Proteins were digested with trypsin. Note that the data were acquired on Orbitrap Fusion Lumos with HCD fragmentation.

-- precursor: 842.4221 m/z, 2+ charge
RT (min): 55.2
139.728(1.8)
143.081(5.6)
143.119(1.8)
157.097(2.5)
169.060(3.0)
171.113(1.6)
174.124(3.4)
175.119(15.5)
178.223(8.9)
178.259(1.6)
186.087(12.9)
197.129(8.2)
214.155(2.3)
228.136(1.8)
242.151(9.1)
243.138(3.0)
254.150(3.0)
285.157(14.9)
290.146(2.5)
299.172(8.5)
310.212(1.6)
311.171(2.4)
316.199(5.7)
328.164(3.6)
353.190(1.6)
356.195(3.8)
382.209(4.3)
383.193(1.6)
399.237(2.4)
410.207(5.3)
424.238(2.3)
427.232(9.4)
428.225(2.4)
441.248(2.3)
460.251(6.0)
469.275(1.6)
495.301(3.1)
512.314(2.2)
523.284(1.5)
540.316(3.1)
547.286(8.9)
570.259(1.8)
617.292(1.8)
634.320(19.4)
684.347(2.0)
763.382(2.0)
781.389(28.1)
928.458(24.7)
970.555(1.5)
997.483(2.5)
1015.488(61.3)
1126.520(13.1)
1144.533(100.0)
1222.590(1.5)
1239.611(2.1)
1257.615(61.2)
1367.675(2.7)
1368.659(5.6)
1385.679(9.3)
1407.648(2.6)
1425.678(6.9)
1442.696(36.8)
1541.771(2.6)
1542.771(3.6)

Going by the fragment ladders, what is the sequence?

In neutral form, the 2+ precursor at m/z 842.4221 has a mass of 1682.830 Da.

y series (read from the C-terminus; start 19.018, water plus a proton):
y1 175.119: +156.101 = R
y2 290.146: +115.027 = D
y4 460.251: +170.105 = a mass that would fit A + V, or G + L/I
y5 547.286: +87.035 = S
y6 634.320: +87.034 = S
y7 781.389: +147.069 = F
y8 928.458: +147.069 = F
y9 1015.488: +87.030 = S
y10 1144.533: +129.045 = E
y11 1257.615: +113.082 = L/I
y12 1385.679: +128.064 = Q
y13 1442.696: +57.017 = G
y14 1541.771: +99.075 = V
From the last y ion up to MH+: 142.07 = a gap consistent with A + A

Here is the b series, read from the N-terminus and starting from a proton (1.007):
b2 143.081: +142.074 = a gap consistent with A + A
b3 242.151: +99.070 = V
b4 299.172: +57.021 = G
b5 427.232: +128.060 = Q
b6 540.316: +113.084 = L/I

Together the steps give <gap 142.074>VGQLESFFSS<gap 170.105>DR, with each open stretch written as its mass. L is written for L/I.

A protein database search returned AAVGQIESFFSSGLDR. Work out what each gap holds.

- AA: calculated 142.074, observed 142.074
- GL: calculated 170.106, observed 170.105
Calculated mass 1682.826 Da; observed 1682.830 Da.

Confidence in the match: near certain, 99%
Fragment annotation: 143.08 [b2]; 143.12 [int AV-CO]; 157.10 [int VG]; 171.11 [int AV]; 175.12 [y1]; 186.09 [int GQ]; 214.16 [a3]; 228.14 [int AVG]; 242.15 [b3]; 285.16 [int VGQ]; 290.15 [y2]; 299.17 [b4]; 356.20 [int AVGQ]; 399.24 [a5]; 410.21 [b5-NH3]; 427.23 [b5]; 460.25 [y4]; 523.28 [b6-NH3]; 540.32 [b6]; 547.29 [y5]; 617.29 [y6-NH3]; 634.32 [y6]; 763.38 [y7-H2O]; 781.39 [y7]; 928.46 [y8]; 997.48 [y9-H2O]; 1015.49 [y9]; 1126.52 [y10-H2O]; 1144.53 [y10]; 1239.61 [y11-H2O]; 1257.62 [y11]; 1367.68 [y12-H2O]; 1368.66 [y12-NH3]; 1385.68 [y12]; 1425.68 [y13-NH3]; 1442.70 [y13]; 1541.77 [y14]; 1542.77 [y14 isotope]